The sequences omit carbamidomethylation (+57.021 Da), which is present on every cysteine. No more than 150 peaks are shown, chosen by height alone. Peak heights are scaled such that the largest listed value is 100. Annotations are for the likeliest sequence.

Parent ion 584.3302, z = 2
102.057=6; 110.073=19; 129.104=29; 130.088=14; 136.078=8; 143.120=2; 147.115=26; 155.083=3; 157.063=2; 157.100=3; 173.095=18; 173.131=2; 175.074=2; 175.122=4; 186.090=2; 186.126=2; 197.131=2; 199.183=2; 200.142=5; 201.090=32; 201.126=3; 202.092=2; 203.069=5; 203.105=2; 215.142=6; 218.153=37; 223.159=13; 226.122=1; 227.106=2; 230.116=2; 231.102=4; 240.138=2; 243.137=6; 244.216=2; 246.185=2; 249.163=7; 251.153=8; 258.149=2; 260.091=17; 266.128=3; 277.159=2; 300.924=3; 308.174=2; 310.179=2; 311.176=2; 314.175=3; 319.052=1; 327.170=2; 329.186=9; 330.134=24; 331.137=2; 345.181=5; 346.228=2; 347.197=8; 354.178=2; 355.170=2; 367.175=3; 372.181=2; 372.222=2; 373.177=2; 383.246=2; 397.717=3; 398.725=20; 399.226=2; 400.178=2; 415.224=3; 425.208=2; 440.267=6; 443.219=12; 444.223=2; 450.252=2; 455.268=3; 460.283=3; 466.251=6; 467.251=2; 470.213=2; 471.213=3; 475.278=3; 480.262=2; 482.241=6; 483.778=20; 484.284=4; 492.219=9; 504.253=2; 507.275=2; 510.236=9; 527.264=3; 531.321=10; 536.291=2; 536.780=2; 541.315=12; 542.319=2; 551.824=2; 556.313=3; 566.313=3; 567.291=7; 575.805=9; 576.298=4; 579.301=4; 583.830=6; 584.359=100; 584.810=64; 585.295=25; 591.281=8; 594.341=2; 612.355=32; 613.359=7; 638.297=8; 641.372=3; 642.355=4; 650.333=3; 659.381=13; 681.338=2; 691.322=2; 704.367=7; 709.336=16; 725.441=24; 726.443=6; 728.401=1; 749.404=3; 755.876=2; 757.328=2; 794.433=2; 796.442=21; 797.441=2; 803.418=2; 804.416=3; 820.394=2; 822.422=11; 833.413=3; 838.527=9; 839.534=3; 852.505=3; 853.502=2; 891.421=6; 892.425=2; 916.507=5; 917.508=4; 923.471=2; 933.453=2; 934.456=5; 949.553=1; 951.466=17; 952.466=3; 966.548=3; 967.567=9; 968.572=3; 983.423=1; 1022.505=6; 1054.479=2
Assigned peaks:
y1 +K	147.115
y2 +V	246.185
y3 +H	383.246
y4 +G	440.267
y5 +T	541.315
y6 +A	612.355
y7 +I	725.441
y8 +L	838.527
y9 +E	967.567
b2 +AE	201.090
b3 +E	330.134
b4 +L	443.219
y1-H2O	129.104
y1-NH3	130.088
y6-H2O	594.341
y9-H2O	949.553
b4-H2O	425.208
a2	173.095
a4	415.224
internal ATG	230.116
internal ATGH	367.175
internal EEL	372.181
immonium E	102.057
immonium H	110.073
b2 iso1	202.092
b3 iso1	331.137
b4 iso1	444.223
y5 iso1	542.319
y6 iso1	613.359
y7 iso1	726.443
y8 iso1	839.534
y9 iso1	968.572
Peptide call: AEELIATGHVK
Confidence: 0.99
Close rivals: none in contention
Mods: none
Theoretical neutral mass: 1166.6295 Da
Error: +14.0 ppm
Intensity explained: 30%
Bonds covered: 9 of 10
Precursor neutral mass: 1166.646 Da

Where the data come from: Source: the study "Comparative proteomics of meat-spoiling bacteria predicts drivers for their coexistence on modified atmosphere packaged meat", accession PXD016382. For digestion, trypsin was used. Acquired on Q Exactive HF-X with HCD.